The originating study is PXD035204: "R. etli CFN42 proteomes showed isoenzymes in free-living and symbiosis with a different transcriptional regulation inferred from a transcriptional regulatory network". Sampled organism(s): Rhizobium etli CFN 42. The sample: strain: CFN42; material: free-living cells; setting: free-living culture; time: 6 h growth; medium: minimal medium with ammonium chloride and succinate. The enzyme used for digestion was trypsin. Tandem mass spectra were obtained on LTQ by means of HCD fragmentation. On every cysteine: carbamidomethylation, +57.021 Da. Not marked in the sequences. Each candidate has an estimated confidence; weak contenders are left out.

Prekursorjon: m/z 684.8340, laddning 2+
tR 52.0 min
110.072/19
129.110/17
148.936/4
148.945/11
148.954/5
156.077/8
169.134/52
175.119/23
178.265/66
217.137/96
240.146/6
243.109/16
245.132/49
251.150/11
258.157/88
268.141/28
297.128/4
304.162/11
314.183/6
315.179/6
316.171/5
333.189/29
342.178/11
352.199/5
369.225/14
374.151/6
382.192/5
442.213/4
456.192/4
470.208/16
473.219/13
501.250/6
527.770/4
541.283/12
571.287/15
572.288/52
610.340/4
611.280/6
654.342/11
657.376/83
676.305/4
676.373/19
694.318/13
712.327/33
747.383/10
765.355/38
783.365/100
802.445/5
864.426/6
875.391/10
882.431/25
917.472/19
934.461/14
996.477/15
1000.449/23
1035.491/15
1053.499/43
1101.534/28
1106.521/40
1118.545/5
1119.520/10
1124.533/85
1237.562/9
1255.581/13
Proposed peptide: IMAGNVATYDGTR [99%]
Mods: none | Formula: C57H93N17O20S | Calculated monoisotopic mass: 1367.6503 Da | Error: +2.3 ppm | Explained intensity: 56% | Backbone bonds with an ion: 10 of 12 | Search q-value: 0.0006 | Source protein: Inosine-5'-monophosphate dehydrogenase (guaB, Q2KC31) | Species: Rhizobium etli | Neutral mass: 1367.653 Da
Ion assignments:
110.072/19 <n/a>
129.110/17 <n/a>
148.936/4 <n/a>
148.945/11 <n/a>
148.954/5 <n/a>
156.077/8 <n/a>
169.134/52 <n/a>
175.119/23 <y1>
178.265/66 <n/a>
217.137/96 <a2>
240.146/6 <n/a>
243.109/16 <int AGN>
245.132/49 <b2>
251.150/11 <n/a>
258.157/88 <y2-H2O>
268.141/28 <n/a>
297.128/4 <n/a>
304.162/11 <n/a>
314.183/6 <n/a>
315.179/6 <y3-H2O>
316.171/5 <b3>
333.189/29 <y3>
342.178/11 <int AGNV>
352.199/5 <n/a>
369.225/14 <n/a>
374.151/6 <int MAGN>
382.192/5 <n/a>
442.213/4 <n/a>
456.192/4 <n/a>
470.208/16 <b5-NH3>
473.219/13 <n/a>
501.250/6 <n/a>
527.770/4 <n/a>
541.283/12 <n/a>
571.287/15 <n/a>
572.288/52 <n/a>
610.340/4 <n/a>
611.280/6 <y5>
654.342/11 <n/a>
657.376/83 <n/a>
676.305/4 <n/a>
676.373/19 <n/a>
694.318/13 <y6-H2O>
712.327/33 <y6>
747.383/10 <n/a>
765.355/38 <y7-H2O>
783.365/100 <y7>
802.445/5 <n/a>
864.426/6 <y8-H2O>
875.391/10 <n/a>
882.431/25 <y8>
917.472/19 <n/a>
934.461/14 <n/a>
996.477/15 <y9>
1000.449/23 <n/a>
1035.491/15 <y10-H2O>
1053.499/43 <y10>
1101.534/28 <n/a>
1106.521/40 <y11-H2O>
1118.545/5 <n/a>
1119.520/10 <n/a>
1124.533/85 <y11>
1237.562/9 <y12-H2O>
1255.581/13 <y12>